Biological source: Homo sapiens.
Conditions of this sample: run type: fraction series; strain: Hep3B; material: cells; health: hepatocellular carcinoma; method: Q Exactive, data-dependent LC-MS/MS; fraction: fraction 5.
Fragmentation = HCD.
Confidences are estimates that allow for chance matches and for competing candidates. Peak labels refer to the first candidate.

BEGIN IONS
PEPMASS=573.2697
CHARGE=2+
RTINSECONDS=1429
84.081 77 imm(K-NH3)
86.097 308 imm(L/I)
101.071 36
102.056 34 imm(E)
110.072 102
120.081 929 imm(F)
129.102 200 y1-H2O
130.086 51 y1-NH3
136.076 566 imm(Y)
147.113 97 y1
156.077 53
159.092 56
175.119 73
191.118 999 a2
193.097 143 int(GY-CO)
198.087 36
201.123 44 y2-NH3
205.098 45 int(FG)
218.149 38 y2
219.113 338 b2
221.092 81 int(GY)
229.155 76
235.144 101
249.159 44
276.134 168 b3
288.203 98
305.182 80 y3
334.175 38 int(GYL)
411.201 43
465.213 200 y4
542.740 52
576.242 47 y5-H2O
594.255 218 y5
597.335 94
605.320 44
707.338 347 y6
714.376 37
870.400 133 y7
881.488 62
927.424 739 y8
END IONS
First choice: AFGYLEC[Carbamidomethyl]SAK (very high, 99%)
PTMs: carbamidomethylation on C7
Formula: C51H76N12O16S
Error: +2.2 ppm
Intensity explained: 85%
Organism: Homo sapiens